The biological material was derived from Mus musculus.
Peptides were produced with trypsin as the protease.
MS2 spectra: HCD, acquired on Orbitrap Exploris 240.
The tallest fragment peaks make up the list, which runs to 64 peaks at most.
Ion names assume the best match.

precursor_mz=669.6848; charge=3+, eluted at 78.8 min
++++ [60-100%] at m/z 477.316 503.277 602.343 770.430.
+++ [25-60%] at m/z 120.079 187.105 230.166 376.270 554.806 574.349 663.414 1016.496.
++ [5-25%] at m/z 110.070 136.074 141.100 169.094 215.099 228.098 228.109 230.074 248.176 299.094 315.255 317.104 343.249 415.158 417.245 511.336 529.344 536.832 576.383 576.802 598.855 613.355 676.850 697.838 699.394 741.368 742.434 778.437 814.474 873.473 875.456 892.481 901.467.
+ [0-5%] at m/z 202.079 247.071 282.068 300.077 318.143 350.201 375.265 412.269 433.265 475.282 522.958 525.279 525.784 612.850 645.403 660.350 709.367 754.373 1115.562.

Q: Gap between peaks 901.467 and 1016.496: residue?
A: Gap of 115.029 observed, consistent with residue mass 115.027 for asparagine (N) with deamidation.

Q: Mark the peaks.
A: y1 = 376.270; y2 = 477.316; y3 = 576.383; y4 = 663.414; y5 = 778.437; y6 = 892.481; b1 = 343.249; b2 = 503.277; b3 = 602.343; b4 = 699.394; b5 = 770.430; b6 = 901.467; b7 = 1016.496; b8 = 1115.562; y4-H2O = 645.403; y6-NH3 = 875.456; a1 = 315.255; a2 = 475.282; a3 = 574.349; a5 = 742.434; a6 = 873.473; internal PA-CO = 141.100; internal PA = 169.094; internal SV = 187.105; internal ND-CO = 202.079; internal N[+0.9840]V = 215.099; internal ND = 230.074; internal MN[+0.9840] = 247.071; internal NDS-H2O = 299.094; internal NDS = 317.104; internal PAMN[+0.9840] = 415.158; whole tag = 230.166

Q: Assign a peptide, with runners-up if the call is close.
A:
* [+229.1629]-LC[+57.0215]VPAMN[+0.9840]VNDSVTK[+229.1629], confident

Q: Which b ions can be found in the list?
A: b1, b2, b3, b4, b5, b6, b7 and b8.

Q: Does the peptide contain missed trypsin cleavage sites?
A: The peptide contains none.

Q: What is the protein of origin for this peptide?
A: Putative adenosylhomocysteinase 3 (Ahcyl2, Q68FL4), residues 354 to 367; it is shared, with other genes numbering 1.